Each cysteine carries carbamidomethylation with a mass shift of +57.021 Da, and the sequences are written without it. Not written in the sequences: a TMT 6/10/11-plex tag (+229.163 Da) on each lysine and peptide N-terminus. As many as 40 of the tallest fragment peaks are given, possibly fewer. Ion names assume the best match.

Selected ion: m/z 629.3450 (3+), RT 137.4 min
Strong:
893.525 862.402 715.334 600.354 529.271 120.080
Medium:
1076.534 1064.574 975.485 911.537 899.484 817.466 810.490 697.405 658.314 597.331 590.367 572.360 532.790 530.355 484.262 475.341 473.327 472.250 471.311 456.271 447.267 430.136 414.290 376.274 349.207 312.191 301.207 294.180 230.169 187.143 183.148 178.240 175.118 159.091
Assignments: 120.080 is imm F; 175.118 is y1; 230.169 is tag ion; 294.180 is int PIT-H2O; 301.207 is b1; 312.191 is int PIT; 414.290 is b2; 471.311 is b3; 472.250 is y4; 529.271 is y5; 572.360 is a4; 600.354 is b4; 658.314 is y6; 697.405 is b5; 715.334 is y7; 810.490 is b6; 862.402 is y8; 893.525 is b7-H2O; 911.537 is b7; 975.485 is y9; 1076.534 is y10
Match: ALGEPITLFGEGPAER
Est. probability: 99%
Mods: only the fixed ones | Intensity explained: 74% | Protein: Pre-mRNA splicing tri-snRNP complex factor PRPF4 (PRPF4, A0ABI7XRI9) | Protein positions: 204-219 | Measured neutral mass: 1885.013 Da | Order not shown by the fragments: P13-E15

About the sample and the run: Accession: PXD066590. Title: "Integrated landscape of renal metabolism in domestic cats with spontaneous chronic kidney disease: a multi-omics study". The origin of the sample is Felis catus. Recorded for this sample: material: kidney cortex. Protease used: trypsin. Run on Orbitrap Fusion Lumos.